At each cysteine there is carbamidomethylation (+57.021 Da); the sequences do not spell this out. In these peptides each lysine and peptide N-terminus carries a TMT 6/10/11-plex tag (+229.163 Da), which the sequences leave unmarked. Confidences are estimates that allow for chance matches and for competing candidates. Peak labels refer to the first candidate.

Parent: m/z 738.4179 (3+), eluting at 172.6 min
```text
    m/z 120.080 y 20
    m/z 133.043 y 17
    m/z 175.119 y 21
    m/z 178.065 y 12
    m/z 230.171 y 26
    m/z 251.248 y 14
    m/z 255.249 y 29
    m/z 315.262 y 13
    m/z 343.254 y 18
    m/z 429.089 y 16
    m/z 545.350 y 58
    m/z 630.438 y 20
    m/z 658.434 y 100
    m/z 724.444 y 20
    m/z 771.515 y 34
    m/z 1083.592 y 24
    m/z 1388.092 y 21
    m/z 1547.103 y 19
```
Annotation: y1 = 175.119, y6 = 724.444, y9 = 1083.592, b1 = 343.254, b3 = 545.350, b4 = 658.434, b5 = 771.515, a1 = 315.262, a4 = 630.438, imm. F = 120.080, imm. C(cam) = 133.043, whole tag = 230.171
Peptide call: LTTLLACQPFDLSHLVR
Chance of being right: 0.90
PTMs: only the fixed ones
Formula: C97[13C]4H166N25[15N]O27S
Monoisotopic mass: 2212.2241 Da
Precursor error: +3.5 ppm
Backbone bonds with an ion: 7 of 16
Source protein: Proline dehydrogenase (A0A3Q2GC45)
Residues: 186-202

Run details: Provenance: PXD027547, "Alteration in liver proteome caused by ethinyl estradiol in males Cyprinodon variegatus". Taxonomy: Cyprinodon variegatus. The sample: run type: fraction series; material: liver; sex: male; TMT mix: 5 ethinyl estradiol 100 ng/L pools and 5 solvent control (DMSO) pools; time: 7 days exposure. Cleavage enzyme: trypsin. The instrument used was LTQ Orbitrap Elite.